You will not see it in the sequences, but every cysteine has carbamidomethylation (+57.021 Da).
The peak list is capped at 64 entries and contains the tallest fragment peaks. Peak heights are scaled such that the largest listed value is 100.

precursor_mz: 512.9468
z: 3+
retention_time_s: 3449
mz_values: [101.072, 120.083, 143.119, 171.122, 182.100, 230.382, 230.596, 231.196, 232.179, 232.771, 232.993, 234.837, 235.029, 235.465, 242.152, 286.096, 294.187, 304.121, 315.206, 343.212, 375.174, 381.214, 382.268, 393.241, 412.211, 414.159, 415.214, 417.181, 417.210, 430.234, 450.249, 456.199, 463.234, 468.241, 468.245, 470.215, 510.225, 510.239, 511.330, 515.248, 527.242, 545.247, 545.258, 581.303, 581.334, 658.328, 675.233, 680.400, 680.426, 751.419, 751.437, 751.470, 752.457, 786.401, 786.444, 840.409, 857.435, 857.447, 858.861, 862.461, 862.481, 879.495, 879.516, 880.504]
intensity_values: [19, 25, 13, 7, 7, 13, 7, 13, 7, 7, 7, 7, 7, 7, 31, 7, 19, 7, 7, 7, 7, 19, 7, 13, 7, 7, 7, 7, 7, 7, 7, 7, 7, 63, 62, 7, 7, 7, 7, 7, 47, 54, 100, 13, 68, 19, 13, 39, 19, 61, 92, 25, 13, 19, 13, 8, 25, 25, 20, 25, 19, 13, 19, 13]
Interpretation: IGATSDLQAVISSFK [near certain, 99%]
PTMs: none | Calculated mass: 1535.8195 Da | Precursor error: -0.6 ppm | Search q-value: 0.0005 | Neutral mass: 1535.819 Da | Residues the ladder does not order: I1-A3, T4-S5, F14-K15
Ions assigned:
545.258 → b6
751.437 → y7
581.334 → y5
468.245 → y4
527.242 → b6-H2O
680.400 → y6
242.152 → b3
120.083 → imm. F
857.435 → b9
862.461 → y8-NH3
101.072 → imm. Q
294.187 → y2
381.214 → y3
658.328 → b7
786.401 → b8
143.119 → a2
879.495 → y8
880.504 → y8 M+1
840.409 → b9-NH3
182.100 → y3-H2O 2+
412.211 → b5-H2O
430.234 → b5

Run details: The sample comes from Vitis vinifera. Conditions of this sample: material: leaf apoplastic fluid; extract: apoplastic proteins, methanol/ammonium acetate precipitated, in-gel trypsin digest. Cleaved with trypsin. The instrument in this experiment was TripleTOF 6600.